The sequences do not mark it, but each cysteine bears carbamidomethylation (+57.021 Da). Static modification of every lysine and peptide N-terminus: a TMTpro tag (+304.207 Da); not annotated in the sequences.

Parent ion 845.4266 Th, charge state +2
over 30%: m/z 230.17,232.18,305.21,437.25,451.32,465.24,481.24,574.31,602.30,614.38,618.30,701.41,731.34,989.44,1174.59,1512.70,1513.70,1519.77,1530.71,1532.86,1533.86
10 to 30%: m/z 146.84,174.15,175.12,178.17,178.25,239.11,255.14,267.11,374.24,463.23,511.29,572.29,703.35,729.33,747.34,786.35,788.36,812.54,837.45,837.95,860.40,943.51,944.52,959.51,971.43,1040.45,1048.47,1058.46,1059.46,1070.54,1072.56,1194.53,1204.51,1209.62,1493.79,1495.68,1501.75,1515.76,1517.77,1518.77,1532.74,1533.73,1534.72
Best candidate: CH[Oxidation]EGGQSYK (more likely than not, 70%); or another sequence or form (less likely, 30%)
Neutral mass: 1688.839 Da
Explained peaks:
305.21,cleaved tag
437.25,a1
451.32,y1
465.24,b1
614.38,y2
618.30,b2
701.41,y3
729.33,b3-H2O
747.34,b3
786.35,b4-H2O
943.51,y6
944.52,y6 isotope
971.43,b6-H2O
989.44,b6
1058.46,b7-H2O
1059.46,b7-H2O isotope
1072.56,y7

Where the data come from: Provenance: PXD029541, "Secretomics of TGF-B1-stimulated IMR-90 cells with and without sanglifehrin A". Sample origin: Homo sapiens. Conditions of this sample: strain: IMR-90; material: lung fibroblast culture supernatant (secretome); method: TMT multiplexed, Orbitrap Fusion Lumos; extract: tryptic peptides. Proteins were proteolysed with trypsin.